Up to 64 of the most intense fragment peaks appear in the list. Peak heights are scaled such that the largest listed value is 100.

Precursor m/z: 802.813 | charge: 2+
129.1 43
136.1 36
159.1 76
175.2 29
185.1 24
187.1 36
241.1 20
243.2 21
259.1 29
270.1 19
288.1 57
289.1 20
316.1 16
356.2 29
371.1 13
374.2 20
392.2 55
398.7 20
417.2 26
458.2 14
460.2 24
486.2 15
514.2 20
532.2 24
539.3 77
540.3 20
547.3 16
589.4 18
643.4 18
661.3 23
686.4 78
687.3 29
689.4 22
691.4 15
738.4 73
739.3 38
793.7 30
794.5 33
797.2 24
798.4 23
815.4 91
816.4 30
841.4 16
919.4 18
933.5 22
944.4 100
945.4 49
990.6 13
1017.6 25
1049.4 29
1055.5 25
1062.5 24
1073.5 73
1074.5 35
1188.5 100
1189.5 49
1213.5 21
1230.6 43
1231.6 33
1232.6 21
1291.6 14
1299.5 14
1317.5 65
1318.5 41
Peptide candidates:
1. TGEEDEEEFFCNR: confident
Calculated mass: 1603.6097 Da
Intensity explained: 59%
Bonds covered: 10 of 12
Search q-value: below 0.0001
Source protein: E3 SUMO-protein ligase RanBP2 (Ranbp2, Q9ERU9)
Protein's organism: Mus musculus
Precursor neutral mass: 1603.611 Da
Order not fixed by the main ion series: T1-G2, C11-N12
Ion assignments: 159.1 = b2, 175.2 = y1, 270.1 = b3-H2O, 288.1 = b3, 374.2 = y3-H2O, 392.2 = y3, 417.2 = b4, 514.2 = b5-H2O, 532.2 = b5, 539.3 = y4, 540.3 = y4 iso1, 661.3 = b6, 686.4 = y5, 687.3 = y5 iso1, 793.7 = precursor-H2O^2+, 815.4 = y6, 816.4 = y6 iso1, 919.4 = b8, 944.4 = y7, 945.4 = y7 iso1, 1055.5 = y8-H2O, 1073.5 = y8, 1074.5 = y8 iso1, 1188.5 = y9, 1189.5 = y9 iso1, 1213.5 = b10, 1317.5 = y10, 1318.5 = y10 iso1

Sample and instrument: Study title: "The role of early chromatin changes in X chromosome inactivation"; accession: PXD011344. In terms of species, the sample is from Mus musculus. Experimental condition: strain: TX1072 female embryonic stem cell line or derived clone; material: embryonic stem cell nuclear extract; extract: anti-FLAG immunoprecipitation, on-bead digest. The proteins were cleaved with trypsin. Peptides were fragmented with HCD and the spectra were recorded on Orbitrap Fusion. Expect fragment mass errors of up to 0.5 m/z.